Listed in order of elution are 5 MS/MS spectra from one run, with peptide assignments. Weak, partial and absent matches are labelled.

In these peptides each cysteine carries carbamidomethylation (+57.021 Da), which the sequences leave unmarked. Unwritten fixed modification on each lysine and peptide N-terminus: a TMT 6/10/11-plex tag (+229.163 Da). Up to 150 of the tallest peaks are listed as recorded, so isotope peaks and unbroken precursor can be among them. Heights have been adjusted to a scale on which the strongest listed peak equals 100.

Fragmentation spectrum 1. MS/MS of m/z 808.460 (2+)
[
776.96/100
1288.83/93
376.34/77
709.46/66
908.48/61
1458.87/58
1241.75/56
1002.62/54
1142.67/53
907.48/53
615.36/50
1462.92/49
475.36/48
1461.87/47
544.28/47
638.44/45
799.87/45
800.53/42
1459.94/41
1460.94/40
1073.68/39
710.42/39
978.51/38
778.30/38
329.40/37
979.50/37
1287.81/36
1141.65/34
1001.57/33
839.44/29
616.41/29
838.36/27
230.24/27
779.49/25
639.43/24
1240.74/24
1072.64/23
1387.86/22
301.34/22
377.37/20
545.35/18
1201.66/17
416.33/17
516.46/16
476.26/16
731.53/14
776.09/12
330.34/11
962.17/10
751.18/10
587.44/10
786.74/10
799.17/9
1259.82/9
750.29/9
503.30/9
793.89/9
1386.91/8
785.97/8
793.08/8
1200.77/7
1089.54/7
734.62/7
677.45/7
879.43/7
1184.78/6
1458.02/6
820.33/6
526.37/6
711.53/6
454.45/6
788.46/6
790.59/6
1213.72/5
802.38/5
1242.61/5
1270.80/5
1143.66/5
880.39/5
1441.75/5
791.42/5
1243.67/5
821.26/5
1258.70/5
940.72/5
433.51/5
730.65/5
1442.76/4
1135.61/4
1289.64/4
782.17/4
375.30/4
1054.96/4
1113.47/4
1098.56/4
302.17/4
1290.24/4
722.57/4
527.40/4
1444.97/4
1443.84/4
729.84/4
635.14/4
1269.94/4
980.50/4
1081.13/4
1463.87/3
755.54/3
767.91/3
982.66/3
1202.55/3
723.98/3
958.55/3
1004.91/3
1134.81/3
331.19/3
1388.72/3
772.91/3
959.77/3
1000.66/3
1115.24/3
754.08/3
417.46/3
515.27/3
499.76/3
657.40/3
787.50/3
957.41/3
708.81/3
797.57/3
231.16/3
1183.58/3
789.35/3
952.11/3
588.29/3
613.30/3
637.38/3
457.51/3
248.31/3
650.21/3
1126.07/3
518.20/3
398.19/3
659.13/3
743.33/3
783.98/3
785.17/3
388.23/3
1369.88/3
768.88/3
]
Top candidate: VSQAYEAYVK 99%
Elemental formula: C69[13C]8H120N14[15N]2O21
Monoisotopic mass: 1614.9023 Da
From protein: WWE domain-containing protein (PAPYR_11311, A0ABQ8U887)
Observed mass: 1614.905 Da
Residues whose order the peaks leave open: none
Matched peaks: a1 (301.34), y1 (376.34), y1 13C (377.37), a2 (388.23), b2-H2O (398.19), b2 (416.33), b2 13C (417.46), y2 (475.36), y2 13C (476.26), a3 (516.46), b3-H2O (526.37), b3 (544.28), b3 13C (545.35), a4 (587.44), b4 (615.36), y3 (638.44), y3 13C (639.43), y4 (709.46), y4 13C (710.42), b5 (778.30), y5 (838.36), b6 (907.48), b7 (978.51), y6 (1001.57), y7 (1072.64), b8 (1141.65), b9 (1240.74), y9 (1287.81)

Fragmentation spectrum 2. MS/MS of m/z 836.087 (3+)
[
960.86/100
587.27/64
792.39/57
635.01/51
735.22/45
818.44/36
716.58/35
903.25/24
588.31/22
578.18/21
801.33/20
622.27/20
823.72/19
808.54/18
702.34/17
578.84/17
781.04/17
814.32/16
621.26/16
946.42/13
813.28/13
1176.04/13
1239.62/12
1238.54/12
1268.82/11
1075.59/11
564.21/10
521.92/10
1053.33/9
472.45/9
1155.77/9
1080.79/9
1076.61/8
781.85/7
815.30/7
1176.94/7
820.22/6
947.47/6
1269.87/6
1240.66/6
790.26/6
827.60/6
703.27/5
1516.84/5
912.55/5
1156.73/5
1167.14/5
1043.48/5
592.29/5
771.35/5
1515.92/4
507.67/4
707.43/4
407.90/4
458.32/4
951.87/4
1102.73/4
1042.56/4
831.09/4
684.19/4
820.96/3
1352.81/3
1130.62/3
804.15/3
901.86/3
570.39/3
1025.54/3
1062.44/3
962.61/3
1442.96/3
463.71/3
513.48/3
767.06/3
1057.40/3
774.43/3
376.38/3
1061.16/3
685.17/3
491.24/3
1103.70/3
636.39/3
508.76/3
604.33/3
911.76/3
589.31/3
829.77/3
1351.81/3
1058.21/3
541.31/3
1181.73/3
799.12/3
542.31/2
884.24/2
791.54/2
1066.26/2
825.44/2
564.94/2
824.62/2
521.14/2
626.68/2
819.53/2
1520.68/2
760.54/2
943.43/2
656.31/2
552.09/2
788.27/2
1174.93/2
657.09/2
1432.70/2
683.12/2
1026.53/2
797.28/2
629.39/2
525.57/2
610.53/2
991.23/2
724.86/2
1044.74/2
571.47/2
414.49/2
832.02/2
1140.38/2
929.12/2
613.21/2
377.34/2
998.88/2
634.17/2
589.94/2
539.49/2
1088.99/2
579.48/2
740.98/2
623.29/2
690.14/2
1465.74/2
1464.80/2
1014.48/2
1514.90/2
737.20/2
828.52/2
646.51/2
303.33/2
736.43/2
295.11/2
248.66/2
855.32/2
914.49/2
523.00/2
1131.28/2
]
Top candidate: MARPEEVLLYEDEN(deam)GQVQR 98%
Elemental formula: C104[13C]4H173N28[15N]O37S
Monoisotopic mass: 2505.2372 Da
From protein: Ribosomal protein L19 (PAPYR_10548, A0ABQ8U7J0)
Observed mass: 2505.239 Da
Residues whose order the peaks leave open: M1-E6, D12-E13, G15-Q16, V17-R19
Matched peaks: b6²⁺ (472.45), b7²⁺ (521.92), b8²⁺ (578.18), y5 (587.27), b9²⁺ (635.01), y6 (702.34), y6 13C (703.27), b10²⁺ (716.58), b11²⁺ (781.04), y7-H2O (813.28), y7-NH3 or b5 (814.32), b13²⁺ (903.25), b6 (943.43), y8 (946.42), y8 13C (947.47), b14²⁺ (960.86), b7-NH3 (1025.54), b7-NH3 13C (1026.53), b7 (1042.56), b16²⁺ (1053.33), y9 (1075.59), y9 13C (1076.61), b8 (1155.77), b8 13C (1156.73), y10 (1238.54), b9 (1268.82), b9 13C (1269.87)

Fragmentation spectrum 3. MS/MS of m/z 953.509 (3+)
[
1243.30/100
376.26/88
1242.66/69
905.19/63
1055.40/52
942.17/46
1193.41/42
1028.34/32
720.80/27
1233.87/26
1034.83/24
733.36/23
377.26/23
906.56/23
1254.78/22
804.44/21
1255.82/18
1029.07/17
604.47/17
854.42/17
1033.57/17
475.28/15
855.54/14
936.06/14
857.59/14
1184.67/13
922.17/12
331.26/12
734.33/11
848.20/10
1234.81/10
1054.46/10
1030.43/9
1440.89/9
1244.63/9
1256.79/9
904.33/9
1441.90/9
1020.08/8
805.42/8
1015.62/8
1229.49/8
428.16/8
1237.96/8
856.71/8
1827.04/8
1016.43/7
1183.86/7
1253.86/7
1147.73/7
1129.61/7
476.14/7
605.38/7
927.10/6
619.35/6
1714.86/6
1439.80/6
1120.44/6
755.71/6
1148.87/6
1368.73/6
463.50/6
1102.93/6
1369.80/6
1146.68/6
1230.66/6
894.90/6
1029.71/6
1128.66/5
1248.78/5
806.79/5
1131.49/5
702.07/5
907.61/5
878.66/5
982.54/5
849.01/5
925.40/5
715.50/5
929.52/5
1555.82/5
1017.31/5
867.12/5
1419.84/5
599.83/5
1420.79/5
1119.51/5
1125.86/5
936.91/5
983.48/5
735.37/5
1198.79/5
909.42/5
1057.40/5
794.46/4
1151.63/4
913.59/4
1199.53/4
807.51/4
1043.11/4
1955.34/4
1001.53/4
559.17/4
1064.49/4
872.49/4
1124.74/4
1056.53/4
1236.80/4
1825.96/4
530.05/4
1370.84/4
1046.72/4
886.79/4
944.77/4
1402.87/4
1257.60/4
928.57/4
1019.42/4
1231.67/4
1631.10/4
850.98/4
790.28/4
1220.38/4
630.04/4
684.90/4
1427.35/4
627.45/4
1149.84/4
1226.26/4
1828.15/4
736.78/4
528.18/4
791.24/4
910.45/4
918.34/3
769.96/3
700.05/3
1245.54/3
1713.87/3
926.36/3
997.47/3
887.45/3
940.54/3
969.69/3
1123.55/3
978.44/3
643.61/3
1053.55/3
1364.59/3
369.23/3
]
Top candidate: TPPTEVAQ(deam)SINADGTLQTAEEVK 85% or TPPTEVAQSIN(deam)ADGTLQTAEEVK 10%
These differ only in where the modification sits.
Elemental formula: C117[13C]8H206N28[15N]2O45
Monoisotopic mass: 2857.4962 Da
From protein: Integral membrane protein (PAPYR_4667, A0ABQ8ULN5)
Observed mass: 2857.505 Da
Residues whose order the peaks leave open: P3-V6, A7-Q8, S9-I10, D13-T15, Q17-T18
Matched peaks (top candidate): b1 (331.26), y1 (376.26), y1 13C (377.26), b2 (428.16), y2 (475.28), y3 (604.47), y3 13C (605.38), b12²⁺ (720.80), y4 (733.36), y4 13C (734.33), y5 (804.44), y5 13C (805.42), b15-H2O²⁺ (848.20), b6 (854.42), y6-H2O (887.45), y7-H2O (1015.62), b18²⁺ (1028.34), y7 (1033.57), b8 (1054.46), b9-H2O (1123.55), y8-NH3 (1129.61), y8 (1146.68), b10 (1254.78), b10 13C (1255.82), b11 (1368.73), b11 13C (1369.80), y11 (1419.84), y11 13C (1420.79), b12 (1439.80), b16 (1825.96)

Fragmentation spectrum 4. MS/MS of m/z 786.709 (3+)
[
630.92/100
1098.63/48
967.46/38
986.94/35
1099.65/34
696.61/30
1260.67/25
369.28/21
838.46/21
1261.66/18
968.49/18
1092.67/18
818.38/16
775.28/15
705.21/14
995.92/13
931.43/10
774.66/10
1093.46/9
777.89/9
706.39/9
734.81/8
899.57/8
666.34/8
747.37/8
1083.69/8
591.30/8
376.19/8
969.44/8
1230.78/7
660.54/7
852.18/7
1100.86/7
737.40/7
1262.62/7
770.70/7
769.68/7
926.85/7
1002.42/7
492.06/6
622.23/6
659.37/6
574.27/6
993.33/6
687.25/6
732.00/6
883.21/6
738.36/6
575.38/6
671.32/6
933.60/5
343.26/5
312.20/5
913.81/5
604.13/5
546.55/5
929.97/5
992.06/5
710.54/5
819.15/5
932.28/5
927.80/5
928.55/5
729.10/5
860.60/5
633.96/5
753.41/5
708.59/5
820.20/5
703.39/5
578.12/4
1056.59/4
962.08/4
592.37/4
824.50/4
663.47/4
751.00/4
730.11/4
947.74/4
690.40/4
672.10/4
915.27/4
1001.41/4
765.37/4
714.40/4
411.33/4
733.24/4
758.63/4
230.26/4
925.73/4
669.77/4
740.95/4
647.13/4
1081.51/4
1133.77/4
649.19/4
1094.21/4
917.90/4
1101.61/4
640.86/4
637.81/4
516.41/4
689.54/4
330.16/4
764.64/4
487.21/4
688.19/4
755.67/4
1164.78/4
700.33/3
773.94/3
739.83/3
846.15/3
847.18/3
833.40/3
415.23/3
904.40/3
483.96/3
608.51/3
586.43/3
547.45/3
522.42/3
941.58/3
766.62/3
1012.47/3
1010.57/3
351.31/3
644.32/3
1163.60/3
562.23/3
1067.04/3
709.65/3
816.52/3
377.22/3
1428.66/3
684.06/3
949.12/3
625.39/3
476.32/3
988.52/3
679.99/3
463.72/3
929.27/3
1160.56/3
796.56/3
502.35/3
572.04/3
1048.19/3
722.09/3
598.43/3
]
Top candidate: no confident match
Observed mass: 2357.105 Da

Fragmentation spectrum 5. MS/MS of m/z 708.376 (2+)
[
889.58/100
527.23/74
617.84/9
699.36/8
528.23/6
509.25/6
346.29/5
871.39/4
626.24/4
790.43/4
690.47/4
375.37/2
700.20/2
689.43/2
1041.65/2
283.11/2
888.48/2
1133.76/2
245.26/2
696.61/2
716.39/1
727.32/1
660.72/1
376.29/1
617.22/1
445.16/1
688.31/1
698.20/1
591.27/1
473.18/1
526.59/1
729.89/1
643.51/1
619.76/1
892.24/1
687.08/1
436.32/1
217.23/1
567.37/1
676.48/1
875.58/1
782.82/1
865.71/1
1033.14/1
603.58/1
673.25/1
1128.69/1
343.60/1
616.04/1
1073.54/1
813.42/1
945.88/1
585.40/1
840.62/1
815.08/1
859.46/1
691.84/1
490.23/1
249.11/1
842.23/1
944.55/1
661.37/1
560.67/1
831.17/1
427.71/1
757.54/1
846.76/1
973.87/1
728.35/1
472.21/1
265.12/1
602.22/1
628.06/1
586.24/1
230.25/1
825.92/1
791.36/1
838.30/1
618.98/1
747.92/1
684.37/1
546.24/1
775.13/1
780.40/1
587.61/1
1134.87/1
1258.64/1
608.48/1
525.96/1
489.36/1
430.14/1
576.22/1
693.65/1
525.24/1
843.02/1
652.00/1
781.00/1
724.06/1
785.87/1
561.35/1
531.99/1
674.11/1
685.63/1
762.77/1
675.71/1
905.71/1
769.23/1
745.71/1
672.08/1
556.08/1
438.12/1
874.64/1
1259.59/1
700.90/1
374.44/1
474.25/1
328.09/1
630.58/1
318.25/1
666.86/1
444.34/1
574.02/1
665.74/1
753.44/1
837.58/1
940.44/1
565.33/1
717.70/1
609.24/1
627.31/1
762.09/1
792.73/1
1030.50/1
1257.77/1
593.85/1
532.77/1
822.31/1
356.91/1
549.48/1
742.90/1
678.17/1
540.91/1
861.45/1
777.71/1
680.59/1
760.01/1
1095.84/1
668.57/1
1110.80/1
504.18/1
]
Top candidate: SGAMLTVPFTY 99%
Elemental formula: C63[13C]4H103N12[15N]O18S
Monoisotopic mass: 1414.7369 Da
From protein: Xanthine dehydrogenase (PAPYR_7178, A0ABQ8UI25)
Observed mass: 1414.737 Da
Residues whose order the peaks leave open: S1-L5, P8-F9
Matched peaks: y2 (283.11), a2 (346.29), y4-H2O (509.25), y4 (527.23), y4 13C (528.23), b10²⁺ (617.84), y5 (626.24), y5 13C (627.31), b5 (689.43), p-H2O²⁺ (699.36), b6 (790.43), b6 13C (791.36), b7-H2O (871.39), b7 (889.58)

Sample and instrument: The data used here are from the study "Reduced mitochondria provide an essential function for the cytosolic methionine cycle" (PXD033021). The sample originates from Paratrimastix pyriformis. The peptides come from proteins digested with trypsin. Fragmentation was carried out by CID, with Orbitrap Fusion as the instrument. MS2 resolution: low (0.5 m/z tolerance).